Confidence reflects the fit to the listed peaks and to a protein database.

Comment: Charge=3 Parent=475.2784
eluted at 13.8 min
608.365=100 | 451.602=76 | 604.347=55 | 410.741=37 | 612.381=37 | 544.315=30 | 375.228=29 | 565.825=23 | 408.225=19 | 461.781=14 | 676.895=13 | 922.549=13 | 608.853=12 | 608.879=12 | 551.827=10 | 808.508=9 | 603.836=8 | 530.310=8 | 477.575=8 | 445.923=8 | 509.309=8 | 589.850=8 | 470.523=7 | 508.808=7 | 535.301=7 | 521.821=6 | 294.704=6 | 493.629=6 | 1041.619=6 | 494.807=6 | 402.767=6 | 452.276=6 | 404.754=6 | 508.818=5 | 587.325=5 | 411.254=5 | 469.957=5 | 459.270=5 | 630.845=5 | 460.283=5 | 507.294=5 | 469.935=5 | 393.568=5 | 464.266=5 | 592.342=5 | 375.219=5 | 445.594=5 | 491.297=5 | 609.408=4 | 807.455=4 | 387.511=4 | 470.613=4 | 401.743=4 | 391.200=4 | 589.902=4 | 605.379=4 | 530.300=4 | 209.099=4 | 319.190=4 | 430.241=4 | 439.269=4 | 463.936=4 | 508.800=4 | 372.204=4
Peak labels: 408.225 y3, 507.294 y4, 604.347 y5, 544.315 y9^2, 608.365 y10^2, 676.895 y11^2, 451.602 y11^3, 410.741 b7^2, 459.270 b8^2, 508.800 b9^2, 565.825 b10^2, 391.200 y3-17, 587.325 y5-17, 319.190 b3-18, 401.743 b7-18^2, 630.845 b11-17^2
Assignment: AHKLRVDPVNFK
Confidence in the match: confident
Runners-up: none
Elemental formula: C65H106N20O16 | Theoretical neutral mass: 1422.8096 Da | Precursor mass error: +2.7 ppm | Matched intensity: 52% | Backbone bonds with an ion: 7 of 11 | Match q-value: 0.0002 | Observed mass: 1422.813 Da | Order taken from the database: L4-D7, F11-K12

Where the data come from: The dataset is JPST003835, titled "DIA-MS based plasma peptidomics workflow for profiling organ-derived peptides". Sample from Mus musculus. The peptides were not produced by a protease digestion step. Tandem mass spectra were obtained on timsTOF HT.